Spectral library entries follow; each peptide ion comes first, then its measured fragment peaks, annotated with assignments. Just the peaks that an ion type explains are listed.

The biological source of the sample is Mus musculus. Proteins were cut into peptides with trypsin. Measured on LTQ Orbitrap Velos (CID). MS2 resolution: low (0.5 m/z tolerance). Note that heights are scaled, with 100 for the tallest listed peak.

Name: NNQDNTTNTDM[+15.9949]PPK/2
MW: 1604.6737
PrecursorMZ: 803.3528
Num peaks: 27
323.3 34 y3-18
341.4 96 y3
455.3 16 b4-17
472.3 17 b4
488.4 53 y4
489.3 23 y4 13C
603.3 24 y5
689.4 13 y12^2
704.3 54 y6
818.5 64 y7
884.5 23 b8-18
885.6 16 b8-18 13C
902.5 16 b8
919.5 68 y8
920.6 44 y8 13C
1020.6 43 y9
1117.6 17 y10-17
1118.6 27 b10
1119.5 18 b10 13C
1134.7 43 y10
1135.6 16 y10 13C
1247.6 20 b11-18
1248.5 25 b11-17
1249.5 100 y11
1250.6 37 y11 13C
1265.5 42 b11
1266.6 20 b11 13C
ID confidence: 99%

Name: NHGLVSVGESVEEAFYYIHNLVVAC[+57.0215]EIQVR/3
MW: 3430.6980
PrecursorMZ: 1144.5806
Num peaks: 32
422.3 10 b4
521.3 10 b5
689.5 9 b7-18
804.6 16 y6
875.6 32 y7
876.5 9 y7 13C
893.7 7 b9
974.7 30 y8
975.7 16 y8 13C
1073.7 31 y9
1074.7 15 y9 13C
1107.0 11 y29^3
1112.8 8 y18^2
1177.4 11 y19^2
1180.3 15 b21^2
1186.7 17 y10
1279.4 11 b23^2
1300.8 28 y11
1301.8 19 y11 13C
1314.9 9 b24^2
1337.8 7 b13
1354.5 11 y23-18^2
1363.5 92 y23^2
1413.0 32 y24^2
1437.9 29 y12
1438.9 22 y12 13C
1447.6 8 y25-18^2
1456.6 100 y25^2
1505.9 30 y26^2
1562.6 14 y27^2
1591.2 89 y28^2
1714.1 9 y14
ID confidence: 99%